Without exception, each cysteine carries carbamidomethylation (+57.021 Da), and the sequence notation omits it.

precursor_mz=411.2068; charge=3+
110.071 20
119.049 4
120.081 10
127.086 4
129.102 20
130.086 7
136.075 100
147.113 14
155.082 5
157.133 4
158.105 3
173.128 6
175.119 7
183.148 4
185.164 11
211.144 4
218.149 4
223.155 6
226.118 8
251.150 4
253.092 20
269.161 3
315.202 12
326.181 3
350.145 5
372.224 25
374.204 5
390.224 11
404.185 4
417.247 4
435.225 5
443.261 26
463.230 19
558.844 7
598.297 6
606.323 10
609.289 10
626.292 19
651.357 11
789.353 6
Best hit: DHPIYYAGPAK (99%)
PTMs: none
Chemical formula: C58H82N14O16
Calculated monoisotopic mass: 1230.6033 Da
Bonds covered: 9 of 10
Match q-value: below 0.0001
Order taken from the database: D1-H2
Assigned peaks:
ion	m/z
H immonium	110.071
int(GP-28)	127.086
y1-18	129.102
y1-17	130.086
Y immonium	136.075
y1	147.113
int(GP)	155.082
y3(2+)	158.105
int(PI-28)	183.148
int(PI)	211.144
y2	218.149
int(AGP)	226.118
b2	253.092
y3	315.202
b3	350.145
y4	372.224
int(PIY)	374.204
y5	443.261
b4	463.230
a5	598.297
y6	606.323
b5	626.292
b6	789.353

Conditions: Peptides were generated by digestion with trypsin. The spectra come from Orbitrap Exploris 480, and fragmentation was by HCD.